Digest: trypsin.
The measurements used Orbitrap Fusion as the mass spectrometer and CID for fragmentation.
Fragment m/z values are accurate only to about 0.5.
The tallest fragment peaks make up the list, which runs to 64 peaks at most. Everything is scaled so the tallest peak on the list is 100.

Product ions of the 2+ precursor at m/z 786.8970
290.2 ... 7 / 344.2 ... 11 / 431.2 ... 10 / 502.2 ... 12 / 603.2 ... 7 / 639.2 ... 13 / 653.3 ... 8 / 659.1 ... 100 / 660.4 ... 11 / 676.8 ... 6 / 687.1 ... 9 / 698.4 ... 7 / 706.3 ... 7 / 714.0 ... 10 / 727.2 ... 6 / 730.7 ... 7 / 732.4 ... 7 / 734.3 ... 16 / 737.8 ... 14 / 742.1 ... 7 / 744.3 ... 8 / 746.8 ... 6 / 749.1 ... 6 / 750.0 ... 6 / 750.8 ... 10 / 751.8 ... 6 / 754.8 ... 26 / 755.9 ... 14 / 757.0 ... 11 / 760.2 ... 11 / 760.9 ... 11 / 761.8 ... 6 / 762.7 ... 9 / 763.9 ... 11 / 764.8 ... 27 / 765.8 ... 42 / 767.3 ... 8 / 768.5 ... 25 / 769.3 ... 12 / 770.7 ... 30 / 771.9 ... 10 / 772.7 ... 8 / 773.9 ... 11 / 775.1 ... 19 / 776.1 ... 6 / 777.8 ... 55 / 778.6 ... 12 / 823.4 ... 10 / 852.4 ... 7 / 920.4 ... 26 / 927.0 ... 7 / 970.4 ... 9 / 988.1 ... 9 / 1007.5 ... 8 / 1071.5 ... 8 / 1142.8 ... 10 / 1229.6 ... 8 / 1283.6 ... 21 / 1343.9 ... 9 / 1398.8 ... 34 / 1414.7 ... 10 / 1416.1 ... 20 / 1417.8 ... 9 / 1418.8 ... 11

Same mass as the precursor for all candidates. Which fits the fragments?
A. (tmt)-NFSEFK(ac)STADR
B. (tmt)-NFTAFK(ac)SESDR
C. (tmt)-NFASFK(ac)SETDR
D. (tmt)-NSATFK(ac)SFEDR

Candidate D. Matches among the b and y ions: 5 for A, 5 for B, 6 for C and 16 for D.

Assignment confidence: 99%
What each peak is: y_2 290.2, b_1 344.2, b_2 431.2, b_3 502.2, b_4 603.2, y_5 653.3, b_5-H2O 732.4, p-H2O++ 777.8, y_6 823.4, b_6 920.4, y_7 970.4, b_7 1007.5, y_8 1071.5, y_10 1229.6, b_9 1283.6, b_10 1398.8